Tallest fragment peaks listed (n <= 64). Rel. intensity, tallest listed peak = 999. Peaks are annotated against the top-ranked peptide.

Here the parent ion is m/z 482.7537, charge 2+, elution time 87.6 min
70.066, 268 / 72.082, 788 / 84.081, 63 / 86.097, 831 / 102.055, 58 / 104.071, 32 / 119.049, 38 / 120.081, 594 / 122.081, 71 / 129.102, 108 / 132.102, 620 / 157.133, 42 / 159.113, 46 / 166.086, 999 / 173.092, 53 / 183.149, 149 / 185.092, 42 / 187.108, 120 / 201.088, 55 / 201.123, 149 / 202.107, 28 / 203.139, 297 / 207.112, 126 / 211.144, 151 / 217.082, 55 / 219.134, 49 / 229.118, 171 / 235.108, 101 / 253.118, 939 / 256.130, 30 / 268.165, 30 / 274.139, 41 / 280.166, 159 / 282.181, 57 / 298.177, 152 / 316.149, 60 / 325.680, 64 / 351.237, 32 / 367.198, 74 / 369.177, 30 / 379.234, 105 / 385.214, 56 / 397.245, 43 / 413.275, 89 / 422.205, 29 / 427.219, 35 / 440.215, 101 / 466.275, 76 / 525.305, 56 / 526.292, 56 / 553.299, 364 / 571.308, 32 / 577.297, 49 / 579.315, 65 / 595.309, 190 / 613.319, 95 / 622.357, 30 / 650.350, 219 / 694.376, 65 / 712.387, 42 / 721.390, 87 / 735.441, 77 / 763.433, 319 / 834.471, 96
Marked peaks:
| m/z | ion |
|---|---|
| 70.066 | immonium P |
| 72.082 | immonium V |
| 86.097 | immonium L/I |
| 102.055 | immonium E |
| 120.081 | immonium F |
| 159.113 | SV-CO internal |
| 166.086 | y1 |
| 183.149 | PL-CO internal |
| 185.092 | SP internal |
| 187.108 | SV internal |
| 201.123 | a2 |
| 211.144 | PL internal |
| 217.082 | ES internal |
| 229.118 | b2 |
| 235.108 | y2-H2O |
| 253.118 | y2 |
| 256.130 | SVS-H2O internal |
| 274.139 | SVS internal |
| 280.166 | SPL-H2O internal |
| 298.177 | SPL internal |
| 316.149 | b3 |
| 397.245 | PLSV internal |
| 427.219 | ESPL internal |
| 526.292 | b5 |
| 595.309 | b6-H2O |
| 613.319 | b6 |
| 694.376 | b7-H2O |
| 712.387 | b7 |
Putative IDs: {"VESPLSVSF": "99%"}
Modified residues: none; Chemical formula: C44H69N9O15; Monoisotopic mass: 963.4913 Da; Precursor error: +1.6 ppm; Intensity explained: 63%; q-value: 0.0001; Precursor neutral mass: 963.493 Da; Stretches of unproven order: V1-E2, P4-L5

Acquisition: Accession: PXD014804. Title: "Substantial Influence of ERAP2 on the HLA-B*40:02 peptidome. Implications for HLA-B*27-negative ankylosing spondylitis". Origin (species): Homo sapiens. The sample: strain: HMy2.C1R transfected with HLA-B*40:02; material: B lymphoblastoid cells; extract: HLA class I-bound peptides (W6/32 immunoaffinity, acid elution). No digest: the peptides were measured without adding a protease. Which instrument and fragmentation? Q Exactive and HCD.